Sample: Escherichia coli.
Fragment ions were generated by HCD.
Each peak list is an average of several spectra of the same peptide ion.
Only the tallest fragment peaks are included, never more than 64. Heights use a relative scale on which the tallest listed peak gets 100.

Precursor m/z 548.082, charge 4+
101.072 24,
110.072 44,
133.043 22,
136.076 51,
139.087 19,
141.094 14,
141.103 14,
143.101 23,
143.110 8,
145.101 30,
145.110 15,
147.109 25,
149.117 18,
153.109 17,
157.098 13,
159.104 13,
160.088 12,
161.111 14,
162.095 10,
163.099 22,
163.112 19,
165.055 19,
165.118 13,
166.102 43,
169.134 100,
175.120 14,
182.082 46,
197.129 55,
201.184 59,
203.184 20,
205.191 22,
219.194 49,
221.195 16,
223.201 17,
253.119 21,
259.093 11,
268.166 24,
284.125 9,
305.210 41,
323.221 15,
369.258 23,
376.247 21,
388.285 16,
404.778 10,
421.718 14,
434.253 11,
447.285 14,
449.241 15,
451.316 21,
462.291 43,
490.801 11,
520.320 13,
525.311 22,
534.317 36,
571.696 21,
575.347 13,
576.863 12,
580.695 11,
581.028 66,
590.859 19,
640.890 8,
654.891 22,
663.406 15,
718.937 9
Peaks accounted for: 182.08 (y_1); 253.12 (y_2); 449.24 (y_4); 369.26 (b_1^2); 404.78 (b_2^2); 462.29 (b_3^2); 490.80 (b_4^2); 534.32 (b_5^2); 590.86 (b_6^2); 654.89 (b_7^2); 581.03 (b_8^3); 525.31 (b_5-H2O^2); 268.17 (int(PVA)); 101.07 (imm. Q); 136.08 (imm. Y); 305.21 (whole tag)
Possible sequences:
1) (itraq8)-K(itraq8)ADGSLQK(itraq8)PVAY: 0.99
Elemental formula: C78[13C]21H165N24[15N]3O27
Theoretical neutral mass: 2188.2984 Da
Share of listed intensity explained: 32%
Protein match: Oligopeptidase A (prlC, P27298)
Location: 432-443
Taxon: Escherichia coli